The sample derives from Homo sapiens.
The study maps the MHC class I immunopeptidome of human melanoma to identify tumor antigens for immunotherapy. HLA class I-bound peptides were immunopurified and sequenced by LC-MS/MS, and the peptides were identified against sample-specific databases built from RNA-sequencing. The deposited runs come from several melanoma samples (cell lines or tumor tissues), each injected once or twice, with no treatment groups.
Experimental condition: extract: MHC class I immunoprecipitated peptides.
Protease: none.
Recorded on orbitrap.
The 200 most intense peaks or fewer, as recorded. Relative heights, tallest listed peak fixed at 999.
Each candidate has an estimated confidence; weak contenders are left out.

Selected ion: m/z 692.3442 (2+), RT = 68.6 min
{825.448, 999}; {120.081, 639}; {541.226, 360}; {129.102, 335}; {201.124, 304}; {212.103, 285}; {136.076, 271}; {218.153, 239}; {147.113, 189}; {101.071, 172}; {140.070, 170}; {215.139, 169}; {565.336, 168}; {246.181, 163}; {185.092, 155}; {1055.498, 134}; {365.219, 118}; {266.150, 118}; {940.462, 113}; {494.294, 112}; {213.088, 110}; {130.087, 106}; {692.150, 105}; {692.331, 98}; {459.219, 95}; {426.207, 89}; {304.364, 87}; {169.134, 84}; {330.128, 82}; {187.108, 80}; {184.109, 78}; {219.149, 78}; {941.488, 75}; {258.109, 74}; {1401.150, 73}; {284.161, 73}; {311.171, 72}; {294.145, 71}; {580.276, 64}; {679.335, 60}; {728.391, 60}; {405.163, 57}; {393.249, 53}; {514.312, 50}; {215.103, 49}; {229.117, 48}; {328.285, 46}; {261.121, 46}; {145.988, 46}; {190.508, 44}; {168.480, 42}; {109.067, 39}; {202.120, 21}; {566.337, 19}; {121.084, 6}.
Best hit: QTVDDPYATFVK
Chance of being right: 0.99
Modifications: none
Molecular formula: C63H94N14O21
Calculated mass: 1382.6718 Da
Mass error: +1.5 ppm
Backbone bonds with an ion: 9 of 11
Protein: Cofilin-1 (CFL1, P23528)
Residues: 62-73
Observed mass: 1382.674 Da
Order not fixed by the main ion series: Q1-V3
Ions assigned:
m/z 825.448: y7
m/z 120.081: Imm-F
m/z 541.226: b5-18
m/z 129.102: y1-18
m/z 201.124: TV internal
m/z 212.103: b2-18
m/z 136.076: Imm-Y
m/z 147.113: y1
m/z 101.071: a1
m/z 565.336: y5
m/z 246.181: y2
m/z 1055.498: y9
m/z 940.462: y8
m/z 494.294: y4
m/z 213.088: b2-17
m/z 130.087: y1-17
m/z 426.207: b4-18
m/z 330.128: VDD internal
m/z 187.108: VD-28 internal
m/z 311.171: b3-18
m/z 580.276: PYATF internal
m/z 728.391: y6
m/z 393.249: y3
m/z 215.103: VD internal
m/z 261.121: PY internal
m/z 202.120: a2
m/z 566.337: y5 iso1
m/z 121.084: Imm-F iso1